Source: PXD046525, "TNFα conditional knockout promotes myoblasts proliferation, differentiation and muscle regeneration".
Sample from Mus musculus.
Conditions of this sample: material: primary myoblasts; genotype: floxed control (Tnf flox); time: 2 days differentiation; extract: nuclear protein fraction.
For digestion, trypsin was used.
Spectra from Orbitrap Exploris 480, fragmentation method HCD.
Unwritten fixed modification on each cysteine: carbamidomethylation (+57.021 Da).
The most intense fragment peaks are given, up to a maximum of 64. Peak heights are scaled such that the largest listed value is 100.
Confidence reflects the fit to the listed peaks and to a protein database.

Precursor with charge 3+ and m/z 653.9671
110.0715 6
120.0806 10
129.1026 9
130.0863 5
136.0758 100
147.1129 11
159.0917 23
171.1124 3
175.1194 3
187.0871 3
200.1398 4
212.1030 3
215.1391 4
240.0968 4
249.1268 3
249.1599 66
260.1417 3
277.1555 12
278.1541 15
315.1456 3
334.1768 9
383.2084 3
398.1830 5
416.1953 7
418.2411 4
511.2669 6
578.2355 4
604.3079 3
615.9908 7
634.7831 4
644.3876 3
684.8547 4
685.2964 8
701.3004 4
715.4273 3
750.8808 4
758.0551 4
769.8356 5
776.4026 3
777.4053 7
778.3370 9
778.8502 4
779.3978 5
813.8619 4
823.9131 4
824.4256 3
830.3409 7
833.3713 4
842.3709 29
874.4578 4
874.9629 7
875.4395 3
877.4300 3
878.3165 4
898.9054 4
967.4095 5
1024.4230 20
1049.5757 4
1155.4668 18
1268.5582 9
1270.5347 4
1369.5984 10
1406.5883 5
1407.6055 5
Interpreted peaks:
* 136.0758 = immonium Y
* 249.1599 = a2
* 842.3709 = y14 2+
* 159.0917 = immonium W
* 1024.4230 = y8
* 1155.4668 = y9
* 278.1541 = y2
* 277.1555 = b2
* 147.1129 = y1
* 1369.5984 = y11
* 1268.5582 = y10
* 334.1768 = b3
* 778.3370 = y12 2+
* 129.1026 = y1-H2O
* 685.2964 = y11 2+
* 830.3409 = y6
* 416.1953 = int(GAWT)
* 110.0715 = immonium H
* 130.0863 = y1-NH3
* 967.4095 = y7
* 769.8356 = y12-NH3 2+
* 578.2355 = y9 2+
* 634.7831 = y10 2+
* 813.8619 = y13 2+
* 701.3004 = y5
* 833.3713 = y14-H2O 2+
* 898.9054 = y15 2+
* 215.1391 = int(TL)
* 260.1417 = y2-H2O
* 171.1124 = int(LG)
* 315.1456 = int(GAW)
Peptide: YLGAWTLMGHEYMEMK (99%)
Elemental formula: C89H130N20O24S3
Calculated mass: 1958.8729 Da
Cleavages seen: 13 of 15
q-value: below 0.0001
Protein: Cell division cycle protein 23 homolog (Cdc23, Q8BGZ4)
Location: 364-379